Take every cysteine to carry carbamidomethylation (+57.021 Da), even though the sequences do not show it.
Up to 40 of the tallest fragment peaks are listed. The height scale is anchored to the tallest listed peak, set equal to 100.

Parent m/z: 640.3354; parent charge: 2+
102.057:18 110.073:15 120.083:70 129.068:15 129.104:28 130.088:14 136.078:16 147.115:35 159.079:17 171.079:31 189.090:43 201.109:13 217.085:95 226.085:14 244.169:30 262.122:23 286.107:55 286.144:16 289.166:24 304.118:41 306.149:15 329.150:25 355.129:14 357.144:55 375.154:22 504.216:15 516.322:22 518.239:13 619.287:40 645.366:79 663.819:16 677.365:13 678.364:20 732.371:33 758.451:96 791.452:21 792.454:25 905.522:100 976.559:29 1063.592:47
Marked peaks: 147.115 (y1 +K) | 516.322 (y4 +QQL) | 645.366 (y5 +E) | 758.451 (y6 +I) | 905.522 (y7 +F) | 976.559 (y8 +A) | 1063.592 (y9 +S) | 217.085 (b2 +TD) | 304.118 (b3 +S) | 375.154 (b4 +A) | 129.104 (y1-H2O) | 130.088 (y1-NH3) | 286.107 (b3-H2O) | 357.144 (b4-H2O) | 504.216 (b5-H2O) | 189.090 (a2) | 159.079 (internal-SA) | 306.149 (internal-SAF) | 102.057 (imm E) | 120.083 (imm F)
Assignment: TDSAFIEQQLK
Estimated probability: 90%
Could also be: none close
Modified residues: none
Calculated mass: 1278.6456 Da
Matched intensity: 68%
Cleavages seen: 7 of 10
Source protein: Fatty acid-binding protein DegV (CKN69_04640, A0A7Z8D1B2)
Residues: 210-220
Species: Carnobacterium divergens
Residues whose order the peaks leave open: T1-D2, Q8-L10

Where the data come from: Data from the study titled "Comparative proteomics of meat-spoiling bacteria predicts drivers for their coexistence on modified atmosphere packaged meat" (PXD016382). The protein sample was treated with trypsin for digestion. Spectra from Q Exactive HF-X, fragmentation method HCD.